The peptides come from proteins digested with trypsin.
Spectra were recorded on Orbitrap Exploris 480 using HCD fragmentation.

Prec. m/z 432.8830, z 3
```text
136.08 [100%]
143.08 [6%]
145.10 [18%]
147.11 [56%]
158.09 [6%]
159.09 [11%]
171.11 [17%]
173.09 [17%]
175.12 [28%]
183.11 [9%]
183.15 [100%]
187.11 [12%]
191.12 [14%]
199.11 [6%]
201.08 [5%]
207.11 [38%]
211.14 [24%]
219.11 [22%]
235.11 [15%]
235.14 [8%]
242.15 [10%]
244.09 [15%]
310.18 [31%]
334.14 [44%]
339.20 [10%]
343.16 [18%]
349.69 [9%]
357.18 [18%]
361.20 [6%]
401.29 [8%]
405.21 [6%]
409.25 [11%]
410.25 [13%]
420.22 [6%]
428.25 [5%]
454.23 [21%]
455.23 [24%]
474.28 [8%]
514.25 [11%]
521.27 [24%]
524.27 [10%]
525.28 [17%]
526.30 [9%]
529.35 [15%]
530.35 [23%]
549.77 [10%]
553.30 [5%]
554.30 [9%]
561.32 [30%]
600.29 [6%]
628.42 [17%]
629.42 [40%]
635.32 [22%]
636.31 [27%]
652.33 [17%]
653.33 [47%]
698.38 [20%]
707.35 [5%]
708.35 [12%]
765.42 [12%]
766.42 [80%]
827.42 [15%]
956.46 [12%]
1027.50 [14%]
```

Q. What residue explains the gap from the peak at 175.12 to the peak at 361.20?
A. The gap amounts to 186.08; the matching residue is tryptophan (W) at residue mass 186.08.

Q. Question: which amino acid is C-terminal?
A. That is arginine (R).

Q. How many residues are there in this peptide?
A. Peptide length = 11 residues.

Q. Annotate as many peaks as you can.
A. y1 +R (175.12), y2 +W (361.20), y3 +L (474.28), y4 +S (561.32), y5 +H (698.38), y5^2 (349.69), y6 +E (827.42), y7 +E (956.46), y8 +A (1027.50), y8^2 (514.25), y9^2 +A (549.77), y10^2 +T (600.29), b2 +PT (199.11), y1-NH3 (158.09), y6-H2O^2 (405.21), a2 (171.11), a3 (242.15), W immonium (159.09)

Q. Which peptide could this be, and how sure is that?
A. {"PTAAEEHSLWR": "confident, 99%"}